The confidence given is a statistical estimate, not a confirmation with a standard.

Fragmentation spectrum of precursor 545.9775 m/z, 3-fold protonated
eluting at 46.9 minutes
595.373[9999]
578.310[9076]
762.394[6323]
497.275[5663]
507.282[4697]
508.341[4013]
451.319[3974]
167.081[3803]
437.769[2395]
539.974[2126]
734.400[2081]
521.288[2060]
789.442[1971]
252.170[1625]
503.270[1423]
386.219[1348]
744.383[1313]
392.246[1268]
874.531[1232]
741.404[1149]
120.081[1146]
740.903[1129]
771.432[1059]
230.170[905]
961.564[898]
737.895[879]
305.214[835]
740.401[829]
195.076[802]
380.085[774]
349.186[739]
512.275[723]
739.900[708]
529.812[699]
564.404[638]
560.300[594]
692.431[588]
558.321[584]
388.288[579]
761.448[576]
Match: [TMTpro]-SEGPSLS[Dehydrated]PSGK[TMTpro]
Certainty: 90%
Next best: none found
Modified residues: a TMTpro tag on the N-terminus, dehydration on S7 and a TMTpro tag on K11
Formula: C59[13C]14H120N14[15N]4O23
Intensity explained: 65%
Backbone bonds with an ion: 10 of 10
Protein: Uncharacterized protein C17orf100 (C17orf100, A8MU93)
Residues: 48-58
Species: Homo sapiens
Measured neutral mass: 1634.911 Da
Order not shown by the fragments: none
What each peak is: internal S[Dehydrated]P (167.081), whole tag (305.214), b1+ (392.246), y6++ (437.769), y1+ (451.319), y2+ (508.341), b2+ (521.288), y8++ (529.812), precursor-H2O+++ (539.974), y9++ (558.321), b3-H2O+ (560.300), b3+ (578.310), y3+ (595.373), y4+ (692.431), a5+ (734.400), b5-H2O+ (744.383), y5+ (761.448), b5+ (762.394), y6+ (874.531), y7+ (961.564)

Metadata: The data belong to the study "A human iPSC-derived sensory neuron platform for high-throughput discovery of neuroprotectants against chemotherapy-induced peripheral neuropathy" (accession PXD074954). organism=Homo sapiens. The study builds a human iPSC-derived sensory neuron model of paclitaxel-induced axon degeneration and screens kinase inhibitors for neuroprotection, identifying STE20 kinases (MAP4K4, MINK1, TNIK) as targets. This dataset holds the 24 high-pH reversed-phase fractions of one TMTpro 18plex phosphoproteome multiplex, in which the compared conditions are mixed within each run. The sample: run type: fraction series; extract: Fe-NTA phosphopeptide enrichment; fraction: 6. Cleaved with trypsin. Fragment spectra were generated by HCD and measured on Orbitrap Ascend.